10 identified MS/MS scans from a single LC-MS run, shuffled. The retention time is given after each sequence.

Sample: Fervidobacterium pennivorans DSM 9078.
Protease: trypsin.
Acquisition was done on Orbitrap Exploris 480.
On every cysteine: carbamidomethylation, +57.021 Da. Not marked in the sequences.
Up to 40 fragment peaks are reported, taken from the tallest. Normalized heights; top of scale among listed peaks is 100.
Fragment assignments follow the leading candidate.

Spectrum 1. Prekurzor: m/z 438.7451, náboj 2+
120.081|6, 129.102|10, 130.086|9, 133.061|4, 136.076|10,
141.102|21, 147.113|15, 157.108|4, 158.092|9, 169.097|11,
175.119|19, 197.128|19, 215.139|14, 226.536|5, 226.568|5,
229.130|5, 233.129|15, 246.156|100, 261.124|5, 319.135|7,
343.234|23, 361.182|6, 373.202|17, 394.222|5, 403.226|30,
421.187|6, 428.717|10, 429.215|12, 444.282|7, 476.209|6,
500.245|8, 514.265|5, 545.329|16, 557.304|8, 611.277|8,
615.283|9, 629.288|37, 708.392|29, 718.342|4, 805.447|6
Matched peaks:
y(1)-18	129.102
y(1)-17	130.086
imm. Y	136.076
a(2)	141.102
y(1)	147.113
b(2)	169.097
y(3)	343.234
y(7)-18^2	394.222
y(7)^2	403.226
y(4)	444.282
y(5)	545.329
y(6)	708.392
y(7)	805.447
Possible identities:
1) APYTTPVK	99%
Retention time: 22.5 min

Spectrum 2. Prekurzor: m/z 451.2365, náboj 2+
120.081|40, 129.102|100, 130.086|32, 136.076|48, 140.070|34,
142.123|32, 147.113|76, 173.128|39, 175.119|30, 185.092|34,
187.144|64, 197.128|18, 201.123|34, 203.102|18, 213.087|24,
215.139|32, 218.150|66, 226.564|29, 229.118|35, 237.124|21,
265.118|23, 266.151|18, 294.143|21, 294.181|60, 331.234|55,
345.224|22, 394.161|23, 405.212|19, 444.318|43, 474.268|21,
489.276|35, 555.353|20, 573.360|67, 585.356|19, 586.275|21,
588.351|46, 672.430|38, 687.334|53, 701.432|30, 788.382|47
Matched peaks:
imm. F	120.081
y(1)-18	129.102
y(1)-17	130.086
imm. Y	136.076
y(1)	147.113
a(2)	187.144
b(2)-18	197.128
b(2)	215.139
y(2)	294.181
internal TYE	394.161
y(3)-18	405.212
y(5)	687.334
y(6)	788.382
Possible identities:
1) LTTYEFK	95%
Retention time: 40.6 min

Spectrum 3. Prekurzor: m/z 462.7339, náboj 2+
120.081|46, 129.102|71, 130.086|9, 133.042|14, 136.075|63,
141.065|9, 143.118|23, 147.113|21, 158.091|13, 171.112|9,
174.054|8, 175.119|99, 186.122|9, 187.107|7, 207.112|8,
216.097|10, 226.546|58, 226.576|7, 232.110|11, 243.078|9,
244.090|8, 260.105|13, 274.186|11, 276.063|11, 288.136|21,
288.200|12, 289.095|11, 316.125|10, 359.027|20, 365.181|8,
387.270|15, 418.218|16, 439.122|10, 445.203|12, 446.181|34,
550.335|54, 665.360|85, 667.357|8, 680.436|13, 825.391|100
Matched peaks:
imm. C(cam)	133.042
imm. Y	136.075
y(1)-17	158.091
y(1)	175.119
a(2)	232.110
b(2)	260.105
y(2)	274.186
internal CD	276.063
y(3)	387.270
y(4)	550.335
y(5)	665.360
y(6)	825.391
Possible identities:
1) VCDYLVR	99%
Retention time: 38.5 min

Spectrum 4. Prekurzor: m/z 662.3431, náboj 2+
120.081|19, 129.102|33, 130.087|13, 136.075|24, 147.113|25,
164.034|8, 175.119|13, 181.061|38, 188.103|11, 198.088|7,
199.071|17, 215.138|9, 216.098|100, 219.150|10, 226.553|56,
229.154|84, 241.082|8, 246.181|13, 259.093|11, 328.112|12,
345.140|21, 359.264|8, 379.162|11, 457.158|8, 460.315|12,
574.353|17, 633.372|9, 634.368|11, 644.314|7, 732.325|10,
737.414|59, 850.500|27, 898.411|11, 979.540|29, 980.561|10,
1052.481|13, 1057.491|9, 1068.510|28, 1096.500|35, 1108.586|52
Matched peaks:
y(1)-18	129.102
y(1)-17	130.087
imm. Y	136.075
y(1)	147.113
a(2)	188.103
b(2)-18	198.088
b(2)-17	199.071
internal TI	215.138
b(2)	216.098
y(2)-17	229.154
internal EE-18	241.082
y(2)	246.181
internal EE	259.093
b(3)-17	328.112
b(3)	345.140
y(3)	359.264
internal YNT	379.162
b(4)-17	457.158
y(4)	460.315
y(5)	574.353
b(6)-18	732.325
y(6)	737.414
y(7)	850.500
y(8)	979.540
y(9)	1108.586
Possible identities:
1) SQEEIYNTIVK	99%
Retention time: 53.2 min

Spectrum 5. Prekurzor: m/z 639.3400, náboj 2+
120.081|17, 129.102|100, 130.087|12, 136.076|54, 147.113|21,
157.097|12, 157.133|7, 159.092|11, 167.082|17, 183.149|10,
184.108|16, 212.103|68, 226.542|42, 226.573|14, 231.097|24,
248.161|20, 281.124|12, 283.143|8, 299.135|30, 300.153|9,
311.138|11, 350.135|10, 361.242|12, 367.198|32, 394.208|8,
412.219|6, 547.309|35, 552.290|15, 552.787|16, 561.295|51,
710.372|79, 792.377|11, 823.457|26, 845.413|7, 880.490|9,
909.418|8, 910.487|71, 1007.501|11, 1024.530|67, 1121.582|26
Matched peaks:
a(2)	129.102
y(1)-17	130.087
imm. Y	136.076
y(1)	147.113
b(2)	157.097
internal PN-28	184.108
internal PN	212.103
y(2)	248.161
internal PNS-18	281.124
internal PNS	299.135
internal GEL	300.153
internal YGE	350.135
y(3)	361.242
internal PNSI	412.219
y(5)	547.309
y(10)-18^2	552.290
y(10)-17^2	552.787
y(10)^2	561.295
y(6)	710.372
y(7)	823.457
y(8)	910.487
y(9)-17	1007.501
y(9)	1024.530
y(10)	1121.582
Possible identities:
1) GVPNSIYGELTK	99%
Retention time: 60.5 min

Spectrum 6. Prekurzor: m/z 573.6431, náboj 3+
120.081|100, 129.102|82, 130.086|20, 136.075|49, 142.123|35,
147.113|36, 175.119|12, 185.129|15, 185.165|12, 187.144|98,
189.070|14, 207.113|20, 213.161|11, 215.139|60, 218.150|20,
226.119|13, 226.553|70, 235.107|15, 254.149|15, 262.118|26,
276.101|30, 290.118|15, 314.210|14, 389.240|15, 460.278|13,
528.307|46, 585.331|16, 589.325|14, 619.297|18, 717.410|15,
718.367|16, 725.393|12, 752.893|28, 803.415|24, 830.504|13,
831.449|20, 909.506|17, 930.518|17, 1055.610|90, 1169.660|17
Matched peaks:
imm. F	120.081
y(1)-18	129.102
y(1)-17	130.086
y(1)	147.113
internal LA	185.129
a(2)	187.144
internal GM	189.070
b(2)	215.139
y(2)	218.150
internal PQ	226.119
b(3)-18	254.149
internal FN	262.118
internal TGM	290.118
y(3)-17	314.210
y(4)	460.278
y(9)^2	528.307
y(10)^2	585.331
y(5)	589.325
y(6)	717.410
y(13)^2	752.893
y(14)^2	803.415
y(7)	830.504
y(9)	1055.610
y(10)	1169.660
Possible identities:
1) ITGMFNPQLKEELAK	99%
Retention time: 59.6 min

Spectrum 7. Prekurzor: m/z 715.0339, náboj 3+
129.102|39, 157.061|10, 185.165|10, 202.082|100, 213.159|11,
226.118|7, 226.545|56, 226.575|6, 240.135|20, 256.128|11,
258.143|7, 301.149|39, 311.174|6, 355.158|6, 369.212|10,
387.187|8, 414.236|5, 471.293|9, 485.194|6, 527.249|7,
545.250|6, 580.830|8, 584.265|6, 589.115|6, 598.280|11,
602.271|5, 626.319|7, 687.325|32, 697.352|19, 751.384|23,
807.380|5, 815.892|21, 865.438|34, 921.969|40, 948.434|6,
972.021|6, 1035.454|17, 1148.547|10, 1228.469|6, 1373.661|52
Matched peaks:
internal VI-28	185.165
b(2)	202.082
internal VI	213.159
internal PQ	226.118
internal EK-18	240.135
internal EK	258.143
b(3)	301.149
internal EEK	387.187
b(4)	414.236
y(11)^2	687.325
y(12)^2	751.384
y(13)-17^2	807.380
y(13)^2	815.892
y(14)^2	865.438
y(15)^2	921.969
y(7)	948.434
y(8)	1035.454
y(9)	1148.547
y(11)	1373.661
Possible identities:
1) SNVIVEKPQLSEEEEKER	99%
Retention time: 30.8 min

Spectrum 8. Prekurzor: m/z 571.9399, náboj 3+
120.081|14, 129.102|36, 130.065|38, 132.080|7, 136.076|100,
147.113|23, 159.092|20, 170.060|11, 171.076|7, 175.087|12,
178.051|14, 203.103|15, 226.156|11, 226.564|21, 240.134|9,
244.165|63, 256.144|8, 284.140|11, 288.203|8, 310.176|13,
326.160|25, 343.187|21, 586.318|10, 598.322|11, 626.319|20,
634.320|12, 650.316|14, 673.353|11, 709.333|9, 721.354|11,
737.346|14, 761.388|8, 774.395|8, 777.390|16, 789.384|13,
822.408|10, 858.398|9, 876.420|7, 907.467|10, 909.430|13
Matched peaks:
y(1)-18	129.102
imm. Y	136.076
y(1)	147.113
imm. W	159.092
internal TT	203.103
y(2)-18	226.156
y(2)	244.165
internal PW-28	256.144
internal PW	284.140
b(2)-17	326.160
b(2)	343.187
y(6)-64	586.318
a(4)	598.322
b(4)	626.319
y(6)	650.316
y(7)-64	673.353
y(7)	737.346
a(5)	761.388
y(8)-64	774.395
b(5)	789.384
b(6)-18	858.398
b(6)	876.420
Possible identities:
1) WRPWYSTSGTTM(ox)PK	99%
Retention time: 55.4 min

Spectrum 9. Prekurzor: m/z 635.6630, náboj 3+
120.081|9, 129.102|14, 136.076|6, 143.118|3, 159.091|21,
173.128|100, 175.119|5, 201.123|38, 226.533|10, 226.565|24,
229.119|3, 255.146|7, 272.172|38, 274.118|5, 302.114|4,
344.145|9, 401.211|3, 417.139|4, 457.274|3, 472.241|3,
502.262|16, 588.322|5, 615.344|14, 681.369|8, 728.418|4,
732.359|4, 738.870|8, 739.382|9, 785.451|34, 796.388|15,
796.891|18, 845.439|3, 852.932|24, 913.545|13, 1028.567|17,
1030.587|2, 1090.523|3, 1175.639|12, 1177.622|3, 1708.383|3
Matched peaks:
imm. F	120.081
imm. W	159.091
a(2)	173.128
y(1)	175.119
b(2)	201.123
internal LD	229.119
y(2)-17	255.146
y(2)	272.172
internal DW-28	274.118
internal DW	302.114
internal LDD	344.145
y(3)	401.211
internal DDW	417.139
y(8)^2	457.274
y(4)	502.262
y(10)^2	588.322
y(5)	615.344
y(11)^2	681.369
y(6)	728.418
y(12)^2	738.870
y(7)	785.451
y(13)^2	796.388
y(13)^2 iso1	796.891
y(14)^2	852.932
y(8)	913.545
y(9)	1028.567
y(10)	1175.639
Possible identities:
1) SLLDDWFDKGLITEPR	99%
Retention time: 98.0 min

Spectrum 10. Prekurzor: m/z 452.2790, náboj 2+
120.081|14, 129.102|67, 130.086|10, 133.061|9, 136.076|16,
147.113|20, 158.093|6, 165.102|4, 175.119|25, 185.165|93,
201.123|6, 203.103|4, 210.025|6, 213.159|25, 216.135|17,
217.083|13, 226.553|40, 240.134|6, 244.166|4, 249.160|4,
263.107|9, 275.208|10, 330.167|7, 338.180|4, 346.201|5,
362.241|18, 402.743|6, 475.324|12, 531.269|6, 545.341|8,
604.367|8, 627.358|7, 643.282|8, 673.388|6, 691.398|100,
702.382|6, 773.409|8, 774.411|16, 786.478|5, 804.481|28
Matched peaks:
y(1)-18	129.102
y(1)-17	130.086
y(1)	147.113
a(2)	185.165
internal LS	201.123
b(2)	213.159
internal SK	216.135
internal SE	217.083
y(2)	275.208
internal LSE	330.167
y(6)^2	346.201
y(3)	362.241
y(7)^2	402.743
y(4)	475.324
y(5)	604.367
y(6)-18	673.388
y(6)	691.398
y(7)-18	786.478
y(7)	804.481
Possible identities:
1) VLSEISKK	99%
Retention time: 16.8 min